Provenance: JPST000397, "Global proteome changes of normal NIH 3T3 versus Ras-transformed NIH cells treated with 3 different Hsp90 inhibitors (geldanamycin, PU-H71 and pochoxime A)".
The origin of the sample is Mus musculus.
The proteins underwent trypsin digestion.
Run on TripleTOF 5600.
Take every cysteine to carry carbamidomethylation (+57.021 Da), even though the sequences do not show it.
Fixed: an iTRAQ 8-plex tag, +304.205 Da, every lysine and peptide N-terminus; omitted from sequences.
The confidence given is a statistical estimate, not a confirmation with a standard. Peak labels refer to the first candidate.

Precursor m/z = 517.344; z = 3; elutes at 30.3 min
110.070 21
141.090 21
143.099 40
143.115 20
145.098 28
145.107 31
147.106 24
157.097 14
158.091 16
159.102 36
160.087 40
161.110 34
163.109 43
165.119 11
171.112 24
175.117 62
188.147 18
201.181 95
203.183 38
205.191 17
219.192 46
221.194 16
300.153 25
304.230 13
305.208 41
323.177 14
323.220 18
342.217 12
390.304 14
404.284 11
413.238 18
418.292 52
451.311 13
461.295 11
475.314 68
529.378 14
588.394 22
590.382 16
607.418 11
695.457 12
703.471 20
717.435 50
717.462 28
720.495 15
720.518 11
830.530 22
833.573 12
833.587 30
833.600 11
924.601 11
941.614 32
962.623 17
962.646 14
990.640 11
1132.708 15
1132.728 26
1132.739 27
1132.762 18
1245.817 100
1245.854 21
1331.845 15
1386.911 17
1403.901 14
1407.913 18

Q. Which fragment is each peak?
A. y1 +R 175.12; y2 +K 607.42; y3 +I 720.50; y4 +I 833.59; y5 +E 962.62; y7 +GI 1132.74; b1 +I 418.29; b2 +G 475.31; b3 +I 588.39; b4 +E 717.44; b5 +I 830.53; y1-NH3 158.09; y2-NH3 590.38; y3-NH3 703.47; a1 390.30; GIE internal 300.15; GIEI internal 413.24; intact tag 305.21

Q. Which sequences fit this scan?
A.
1) IGIEIIKR [very strong]

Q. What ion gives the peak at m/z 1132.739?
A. The peak at m/z 1132.739 belongs to y7, i.e. the last 7 residues (GIEIIKR), charge 1+.

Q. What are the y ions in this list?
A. y1, y2, y3, y4, y5 and y7.

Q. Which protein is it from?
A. 60 kDa heat shock protein, mitochondrial (Hspd1, P63038), residues 463 to 470.

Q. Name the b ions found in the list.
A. b1, b2, b3, b4 and b5.